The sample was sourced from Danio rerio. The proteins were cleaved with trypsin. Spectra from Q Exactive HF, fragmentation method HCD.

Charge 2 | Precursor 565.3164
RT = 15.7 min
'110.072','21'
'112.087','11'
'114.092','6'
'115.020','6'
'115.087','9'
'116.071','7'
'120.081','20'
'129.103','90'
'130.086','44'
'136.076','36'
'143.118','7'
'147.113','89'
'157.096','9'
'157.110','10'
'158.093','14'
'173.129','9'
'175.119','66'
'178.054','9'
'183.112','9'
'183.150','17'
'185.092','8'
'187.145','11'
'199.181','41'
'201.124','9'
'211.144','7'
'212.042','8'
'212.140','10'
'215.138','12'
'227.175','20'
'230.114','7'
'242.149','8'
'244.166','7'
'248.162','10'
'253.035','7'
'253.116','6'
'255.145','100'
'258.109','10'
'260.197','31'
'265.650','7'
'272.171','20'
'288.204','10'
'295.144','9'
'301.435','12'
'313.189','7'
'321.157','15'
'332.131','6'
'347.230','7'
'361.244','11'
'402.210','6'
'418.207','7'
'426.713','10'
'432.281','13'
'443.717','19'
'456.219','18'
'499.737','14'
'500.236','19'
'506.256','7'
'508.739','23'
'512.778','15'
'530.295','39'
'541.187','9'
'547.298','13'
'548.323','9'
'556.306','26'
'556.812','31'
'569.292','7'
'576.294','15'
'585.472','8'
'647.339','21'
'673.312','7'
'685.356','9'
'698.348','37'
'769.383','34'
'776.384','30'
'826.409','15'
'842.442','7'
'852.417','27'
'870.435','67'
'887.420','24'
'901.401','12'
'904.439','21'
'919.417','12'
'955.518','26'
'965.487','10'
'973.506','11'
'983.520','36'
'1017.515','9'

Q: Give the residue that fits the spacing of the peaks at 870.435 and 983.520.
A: The peaks are 113.085 apart, matching leucine or isoleucine (L/I) with residue mass 113.084.

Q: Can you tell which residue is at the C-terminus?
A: Residue: lysine (K).

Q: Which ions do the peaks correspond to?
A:
y1 147.113
y2 260.197
y3 361.244
y4 432.281
y9 973.506
b4 456.219
b6 698.348
b7 769.383
b8 870.435
b9 983.520
y1-H2O 129.103
y1-NH3 130.086
y9-H2O 955.518
b8-H2O 852.417
b8-H2O++ 426.713
a8 842.442
precursor-H2O++ 556.306
immonium R-NH3 112.087
precursor-H2O++ isotope 556.812

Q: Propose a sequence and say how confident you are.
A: RPSDLEATLK, 99%

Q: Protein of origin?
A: Uncharacterized protein LOC393330 (zgc:64002, F1QUL7), residues 123 to 132.